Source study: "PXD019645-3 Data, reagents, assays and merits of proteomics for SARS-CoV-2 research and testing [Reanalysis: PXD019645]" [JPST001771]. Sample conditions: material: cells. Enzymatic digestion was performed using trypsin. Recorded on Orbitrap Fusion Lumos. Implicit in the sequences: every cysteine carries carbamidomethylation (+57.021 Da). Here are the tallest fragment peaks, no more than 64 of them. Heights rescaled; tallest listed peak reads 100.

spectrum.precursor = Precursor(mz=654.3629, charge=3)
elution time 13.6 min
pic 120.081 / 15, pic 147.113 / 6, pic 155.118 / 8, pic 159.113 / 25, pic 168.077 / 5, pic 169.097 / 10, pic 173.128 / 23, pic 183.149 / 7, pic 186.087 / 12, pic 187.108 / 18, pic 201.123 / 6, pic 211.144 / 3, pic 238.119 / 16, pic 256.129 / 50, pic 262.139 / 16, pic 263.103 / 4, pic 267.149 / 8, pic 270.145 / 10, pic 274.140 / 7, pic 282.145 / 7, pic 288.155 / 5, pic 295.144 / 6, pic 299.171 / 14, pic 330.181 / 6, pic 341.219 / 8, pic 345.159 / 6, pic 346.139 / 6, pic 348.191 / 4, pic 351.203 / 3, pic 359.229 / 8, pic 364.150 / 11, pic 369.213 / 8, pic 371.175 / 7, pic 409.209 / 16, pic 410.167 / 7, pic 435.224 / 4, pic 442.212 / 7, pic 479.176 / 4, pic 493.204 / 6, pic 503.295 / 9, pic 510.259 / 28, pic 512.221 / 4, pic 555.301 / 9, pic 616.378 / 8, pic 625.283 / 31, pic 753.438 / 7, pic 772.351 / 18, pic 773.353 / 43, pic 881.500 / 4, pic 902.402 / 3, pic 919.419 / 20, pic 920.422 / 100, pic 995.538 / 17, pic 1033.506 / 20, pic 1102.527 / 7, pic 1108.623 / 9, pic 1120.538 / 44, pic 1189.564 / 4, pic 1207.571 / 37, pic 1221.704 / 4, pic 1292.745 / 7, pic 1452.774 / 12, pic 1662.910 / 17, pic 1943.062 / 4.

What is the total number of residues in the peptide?
18 residues.

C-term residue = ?
It is arginine (R).

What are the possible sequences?
QGIPLCALINQHLSGLAR (0.99)

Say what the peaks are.
ion	m/z
y5	503.30
y6	616.38
y7	753.44
y8	881.50
y9	995.54
y10	1108.62
y11	1221.70
y12	1292.75
y13	1452.77
y15	1662.91
b2	186.09
b3	299.17
b2-H2O	168.08
b3-NH3	282.15

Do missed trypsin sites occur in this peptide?
It has none.